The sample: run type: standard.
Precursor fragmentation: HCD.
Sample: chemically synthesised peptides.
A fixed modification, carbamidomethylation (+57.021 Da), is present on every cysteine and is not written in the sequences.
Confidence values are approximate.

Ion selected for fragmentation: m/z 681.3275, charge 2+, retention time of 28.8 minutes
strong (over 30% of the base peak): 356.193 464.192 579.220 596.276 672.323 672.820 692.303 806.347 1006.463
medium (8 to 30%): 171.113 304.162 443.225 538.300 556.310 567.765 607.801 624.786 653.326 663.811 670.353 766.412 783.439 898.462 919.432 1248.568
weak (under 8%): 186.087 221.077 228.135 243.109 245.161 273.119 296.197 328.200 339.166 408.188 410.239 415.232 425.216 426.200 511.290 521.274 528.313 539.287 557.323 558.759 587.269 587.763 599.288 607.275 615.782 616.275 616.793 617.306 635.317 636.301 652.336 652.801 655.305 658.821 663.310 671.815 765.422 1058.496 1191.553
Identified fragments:
- 304.16: y2
- 464.19: y3
- 579.22: y4
- 692.30: y5
- 806.35: y6
- 919.43: y7
- 1006.46: y8
- 567.77: y9(2+)
- 1191.55: y10
- 596.28: y10(2+)
- 1248.57: y11
- 624.79: y11(2+)
- 171.11: b2
- 228.14: b3
- 356.19: b4
- 443.23: b5
- 556.31: b6
- 670.35: b7
- 783.44: b8
- 898.46: b9
- 1058.50: b10
- 607.80: b11(2+)
- 558.76: y9-H2O(2+)
- 587.27: y10-H2O(2+)
- 587.76: y10-NH3(2+)
- 615.78: y11-H2O(2+)
- 616.28: y11-NH3(2+)
- 339.17: b4-NH3
- 425.22: b5-H2O
- 426.20: b5-NH3
- 538.30: b6-H2O
- 539.29: b6-NH3
- 652.34: b7-H2O
- 653.33: b7-NH3
- 765.42: b8-H2O
- 766.41: b8-NH3
- 599.29: b11-NH3(2+)
- 328.20: a4
- 415.23: a5
- 528.31: a6
- 672.32: p-H2O(2+)
- 672.82: p-NH3(2+)
- 186.09: int GQ
- 243.11: int GGQ
- 273.12: int GQS
Proposed peptide: IGGQSLNLDCRE - 99%
Modifications: only the fixed ones
Elemental formula: C54H92N18O21S
Precursor mass error: -0.0 ppm
Intensity explained: 92%
Backbone bonds with an ion: 11 of 11
Order taken from the database: none